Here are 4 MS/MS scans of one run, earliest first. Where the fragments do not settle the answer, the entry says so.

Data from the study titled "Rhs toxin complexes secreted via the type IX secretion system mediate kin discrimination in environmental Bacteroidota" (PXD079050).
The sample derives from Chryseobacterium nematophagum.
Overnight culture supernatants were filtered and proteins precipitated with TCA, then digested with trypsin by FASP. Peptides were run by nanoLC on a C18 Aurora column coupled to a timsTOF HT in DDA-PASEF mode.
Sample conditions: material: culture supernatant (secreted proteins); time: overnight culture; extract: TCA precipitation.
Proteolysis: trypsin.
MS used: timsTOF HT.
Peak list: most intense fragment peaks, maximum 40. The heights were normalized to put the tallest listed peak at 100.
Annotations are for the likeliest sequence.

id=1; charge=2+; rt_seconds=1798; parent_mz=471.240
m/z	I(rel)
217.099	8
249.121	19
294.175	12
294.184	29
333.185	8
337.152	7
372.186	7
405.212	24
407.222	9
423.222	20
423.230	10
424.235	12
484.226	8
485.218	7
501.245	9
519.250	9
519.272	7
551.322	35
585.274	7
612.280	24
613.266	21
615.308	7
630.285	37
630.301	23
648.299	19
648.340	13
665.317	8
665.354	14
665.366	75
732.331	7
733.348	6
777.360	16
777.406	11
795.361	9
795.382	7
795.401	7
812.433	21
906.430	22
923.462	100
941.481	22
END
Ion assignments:
294.184: y2 +FK
423.222: y3 +E
551.322: y4 +K
665.366: y5 +N
333.185: y5^2
812.433: y6 +F
519.250: b4
648.299: b5 +E
795.361: b6 +F
405.212: y3-H2O
648.340: y5-NH3
795.401: y6-NH3
501.245: b4-H2O
630.285: b5-H2O
777.360: b6-H2O
249.121: a2
941.481: prec
372.186: NKE internal
Possible peptides:
  EFNKEFK	0.99

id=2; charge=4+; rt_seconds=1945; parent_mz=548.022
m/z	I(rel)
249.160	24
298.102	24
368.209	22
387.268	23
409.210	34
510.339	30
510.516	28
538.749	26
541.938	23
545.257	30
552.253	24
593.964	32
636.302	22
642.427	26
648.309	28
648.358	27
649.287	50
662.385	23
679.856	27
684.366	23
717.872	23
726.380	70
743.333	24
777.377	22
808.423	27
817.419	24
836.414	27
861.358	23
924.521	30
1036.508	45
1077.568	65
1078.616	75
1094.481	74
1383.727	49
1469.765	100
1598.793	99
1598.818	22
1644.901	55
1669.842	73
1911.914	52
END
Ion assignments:
510.339: y4
924.521: y8
648.358: y12^2
1469.765: y14 +SS
1598.793: y15 +E
1669.842: y16 +A
726.380: y14-H2O^2
249.160: a2
Possible peptides:
  YLDQAESSAGKDN[Deamidated]GEIHLLK	0.60

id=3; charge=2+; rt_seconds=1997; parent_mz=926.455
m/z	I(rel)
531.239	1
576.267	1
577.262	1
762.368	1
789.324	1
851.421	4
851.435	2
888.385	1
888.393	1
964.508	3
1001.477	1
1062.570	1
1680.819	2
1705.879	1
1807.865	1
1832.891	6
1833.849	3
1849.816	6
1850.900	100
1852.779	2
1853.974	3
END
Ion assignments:
576.267: y5
851.421: y7 +FK
964.508: y8 +I
762.368: y13^2
531.239: b5
789.324: b7 +EE
888.393: b8 +V
1001.477: b9 +I
Possible peptides:
  TNISDEEVIFKEQN[Deamidated]GK	0.65
  TNISDEEVIFKEQ[Deamidated]NGK	0.20

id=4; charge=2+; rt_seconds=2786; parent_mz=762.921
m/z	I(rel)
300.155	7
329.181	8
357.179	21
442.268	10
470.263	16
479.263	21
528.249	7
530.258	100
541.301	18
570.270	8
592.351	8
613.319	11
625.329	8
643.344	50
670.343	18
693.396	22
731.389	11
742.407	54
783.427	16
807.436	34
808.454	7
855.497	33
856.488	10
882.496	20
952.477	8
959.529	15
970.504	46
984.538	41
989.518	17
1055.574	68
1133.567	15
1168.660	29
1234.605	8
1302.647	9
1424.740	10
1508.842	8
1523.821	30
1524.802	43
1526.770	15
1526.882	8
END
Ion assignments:
530.258: y5
643.344: y6 +L
742.407: y7 +V
855.497: y8 +I
984.538: y9 +E
1055.574: y10 +A
1168.660: y11 +I
357.179: b4
470.263: b5 +I
541.301: b6 +A
670.343: b7 +E
783.427: b8 +I
882.496: b9 +V
329.181: a4
442.268: a5
300.155: GEI internal
Possible peptides:
  AVGEIAEIVLPN[Deamidated]GNK	0.75
  AVGEIAEIVLPNGN[Deamidated]K	0.15